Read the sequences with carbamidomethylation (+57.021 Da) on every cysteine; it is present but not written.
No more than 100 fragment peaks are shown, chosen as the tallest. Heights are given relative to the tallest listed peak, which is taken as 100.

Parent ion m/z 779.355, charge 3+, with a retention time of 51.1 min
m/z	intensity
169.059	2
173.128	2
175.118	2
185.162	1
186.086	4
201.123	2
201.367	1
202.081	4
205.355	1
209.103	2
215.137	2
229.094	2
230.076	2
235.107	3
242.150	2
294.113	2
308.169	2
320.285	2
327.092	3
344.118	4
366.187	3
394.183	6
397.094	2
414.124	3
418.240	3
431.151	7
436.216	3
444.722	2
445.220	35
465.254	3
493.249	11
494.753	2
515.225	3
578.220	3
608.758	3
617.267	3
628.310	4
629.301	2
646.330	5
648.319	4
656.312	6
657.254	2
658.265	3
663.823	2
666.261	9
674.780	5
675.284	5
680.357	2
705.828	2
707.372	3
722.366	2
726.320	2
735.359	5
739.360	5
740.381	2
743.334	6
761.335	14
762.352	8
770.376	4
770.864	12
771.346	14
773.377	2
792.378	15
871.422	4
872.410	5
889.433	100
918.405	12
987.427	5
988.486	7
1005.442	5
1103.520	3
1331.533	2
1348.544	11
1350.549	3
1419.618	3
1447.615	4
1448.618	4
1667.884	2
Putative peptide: GQAHVYDFSNNDVPGSTERDK (99%)
Observed mass: 2335.043 Da | Stretches of unproven order: G1-Q2, A3-H4, T17-E18, R19-K21
Explained peaks: b2-NH3 = 169.059; b2 = 186.086; internal-SN = 202.081; internal-AH = 209.103; internal-NN = 229.094; internal-ND = 230.076; internal-FS = 235.107; internal-AHV = 308.169; internal-NND = 344.118; a4 = 366.187; b4 = 394.183; y3 = 418.240; internal-SNND = 431.151; y8-H2O^2 = 436.216; y8^2 = 445.220; a5 = 465.254; b5 = 493.249; y9^2 = 494.753; internal-HVYD = 515.225; b11-NH3^2 = 608.758; b11^2 = 617.267; y5 = 648.319; b6 = 656.312; b12-NH3^2 = 666.261; b12^2 = 674.780; b12^2 13C = 675.284; y6 = 735.359; b7 = 771.346; y7 = 792.378; y8-H2O = 871.422; y8-NH3 = 872.410; y8 = 889.433; b8 = 918.405; b9-H2O = 987.427; y9 = 988.486; b9 = 1005.442; y10 = 1103.520; b12-NH3 = 1331.533; b12 = 1348.544; a13 = 1419.618; b13 = 1447.615; b13 13C = 1448.618

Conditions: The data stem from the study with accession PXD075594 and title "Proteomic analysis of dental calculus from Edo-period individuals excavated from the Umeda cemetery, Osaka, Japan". The sample: organism: Homo sapiens; material: dental calculus (archaeological). Digestion was done with trypsin. The fragmentation method was HCD, and the measurements were made on Q Exactive Plus.